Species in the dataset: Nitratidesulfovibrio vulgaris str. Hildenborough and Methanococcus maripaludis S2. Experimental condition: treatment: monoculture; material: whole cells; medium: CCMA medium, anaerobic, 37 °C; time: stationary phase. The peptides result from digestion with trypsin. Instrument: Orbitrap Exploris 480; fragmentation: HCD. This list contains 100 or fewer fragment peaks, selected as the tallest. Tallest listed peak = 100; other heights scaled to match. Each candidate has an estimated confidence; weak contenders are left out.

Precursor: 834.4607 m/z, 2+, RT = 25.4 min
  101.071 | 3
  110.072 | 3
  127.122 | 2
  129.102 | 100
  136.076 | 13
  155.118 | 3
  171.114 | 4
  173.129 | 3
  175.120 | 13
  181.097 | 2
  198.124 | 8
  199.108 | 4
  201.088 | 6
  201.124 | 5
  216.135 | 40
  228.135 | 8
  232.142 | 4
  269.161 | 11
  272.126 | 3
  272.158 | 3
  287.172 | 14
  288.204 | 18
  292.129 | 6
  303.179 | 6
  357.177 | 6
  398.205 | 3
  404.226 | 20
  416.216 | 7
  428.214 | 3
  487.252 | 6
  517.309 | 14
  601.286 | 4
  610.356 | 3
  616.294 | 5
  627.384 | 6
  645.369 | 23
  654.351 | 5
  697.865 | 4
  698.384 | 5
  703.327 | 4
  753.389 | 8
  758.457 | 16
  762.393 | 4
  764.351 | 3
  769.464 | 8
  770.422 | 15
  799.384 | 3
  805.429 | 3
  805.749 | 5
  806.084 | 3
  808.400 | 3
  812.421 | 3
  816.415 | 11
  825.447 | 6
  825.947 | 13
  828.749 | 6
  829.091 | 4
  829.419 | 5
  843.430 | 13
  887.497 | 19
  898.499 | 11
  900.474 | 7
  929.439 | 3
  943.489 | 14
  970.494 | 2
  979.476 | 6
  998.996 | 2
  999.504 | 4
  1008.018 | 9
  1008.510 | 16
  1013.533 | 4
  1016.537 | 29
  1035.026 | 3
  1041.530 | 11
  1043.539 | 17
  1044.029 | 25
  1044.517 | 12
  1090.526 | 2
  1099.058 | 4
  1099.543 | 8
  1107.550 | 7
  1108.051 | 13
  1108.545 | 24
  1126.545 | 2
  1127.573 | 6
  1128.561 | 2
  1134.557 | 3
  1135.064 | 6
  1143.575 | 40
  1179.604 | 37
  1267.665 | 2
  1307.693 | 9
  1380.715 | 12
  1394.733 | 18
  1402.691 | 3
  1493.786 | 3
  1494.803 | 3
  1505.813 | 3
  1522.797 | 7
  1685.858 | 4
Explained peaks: 175.120 (y(1) +R), 288.204 (y(2) +L), 627.384 (y(5) +PLE), 769.464 (y(7) +AA), 898.499 (y(8) +E), 1013.533 (y(9) +D), 1127.573 (y(10) +N), 201.124 (b(2) +SL), 272.158 (b(3) +A), 770.422 (b(7)), 970.494 (b(9) +EA), 1041.530 (b(10) +A), 1380.715 (b(13) +PLE), 1493.786 (b(14) +L), 610.356 (y(5)-NH3), 753.389 (b(7)-NH3), 173.129 (a(2)), 825.447 (precursor-H2O^2), 825.947 (precursor-NH3^2)
Best candidate: SLAIRNDEAAPLELR, very high
Chemical formula: C71H122N22O24
Precursor mass error: +4.0 ppm
Protein match: Methyl-coenzyme M reductase subunit alpha (mcrA, Q6LWZ5)
Protein positions: 460-474
Precursor neutral mass: 1666.907 Da